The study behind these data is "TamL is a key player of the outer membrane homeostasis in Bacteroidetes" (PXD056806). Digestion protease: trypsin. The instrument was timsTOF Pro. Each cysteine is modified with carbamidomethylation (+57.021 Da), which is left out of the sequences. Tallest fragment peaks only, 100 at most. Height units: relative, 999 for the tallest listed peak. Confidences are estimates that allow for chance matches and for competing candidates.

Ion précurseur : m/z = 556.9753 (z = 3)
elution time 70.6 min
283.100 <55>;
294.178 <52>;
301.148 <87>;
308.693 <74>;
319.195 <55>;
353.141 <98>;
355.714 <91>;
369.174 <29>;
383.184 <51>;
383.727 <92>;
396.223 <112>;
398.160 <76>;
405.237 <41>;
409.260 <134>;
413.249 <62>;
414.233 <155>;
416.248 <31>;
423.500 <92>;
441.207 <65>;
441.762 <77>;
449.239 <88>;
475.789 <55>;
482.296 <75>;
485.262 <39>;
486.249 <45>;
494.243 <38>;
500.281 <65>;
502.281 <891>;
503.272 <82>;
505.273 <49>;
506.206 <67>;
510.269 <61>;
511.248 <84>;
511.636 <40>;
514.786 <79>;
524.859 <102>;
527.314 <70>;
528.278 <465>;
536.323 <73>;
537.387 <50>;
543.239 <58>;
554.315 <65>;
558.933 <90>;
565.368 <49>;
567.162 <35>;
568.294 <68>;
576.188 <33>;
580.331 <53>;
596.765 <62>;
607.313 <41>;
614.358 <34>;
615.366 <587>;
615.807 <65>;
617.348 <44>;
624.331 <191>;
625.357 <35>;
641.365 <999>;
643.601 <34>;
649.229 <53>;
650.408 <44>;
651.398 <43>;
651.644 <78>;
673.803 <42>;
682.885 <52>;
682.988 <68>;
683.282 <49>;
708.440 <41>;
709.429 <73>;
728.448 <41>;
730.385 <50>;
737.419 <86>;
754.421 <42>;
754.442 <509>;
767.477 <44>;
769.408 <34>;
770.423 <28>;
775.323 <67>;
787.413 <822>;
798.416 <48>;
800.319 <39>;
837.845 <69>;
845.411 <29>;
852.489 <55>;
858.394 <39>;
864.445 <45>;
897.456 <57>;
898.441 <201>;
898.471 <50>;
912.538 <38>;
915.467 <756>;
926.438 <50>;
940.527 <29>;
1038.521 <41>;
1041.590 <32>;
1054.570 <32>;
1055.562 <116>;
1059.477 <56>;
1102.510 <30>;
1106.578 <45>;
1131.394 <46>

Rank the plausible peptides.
{"DGKLNLIQGDIPVMR": "very high, 99%"}

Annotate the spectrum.
- 301.15: b3
- 396.22: b4-18
- 413.25: GKLN internal
- 414.23: b4
- 441.76: b8^2
- 449.24: y8-18^2
- 485.26: y4-17
- 500.28: a5
- 502.28: y4
- 510.27: b5-18
- 511.25: b5-17
- 514.79: y9^2
- 528.28: b5
- 615.37: y5
- 624.33: b6-17
- 641.37: b6
- 730.39: y6
- 737.42: b7-17
- 754.44: b7
- 769.41: y7-18
- 787.41: y7
- 897.46: y8-18
- 898.44: y8-17
- 915.47: y8
- 1054.57: b10

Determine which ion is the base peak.
You are looking at b6 at m/z 641.365, which corresponds to the first 6 residues (DGKLNL), charge 1+.

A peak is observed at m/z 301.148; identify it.
At m/z 301.148: b3, corresponding to the first 3 residues (DGK), charge 1+.

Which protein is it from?
Heat shock protein HslJ (SAMN05444388_103260, A0A1M5KY07), residues 124 to 138.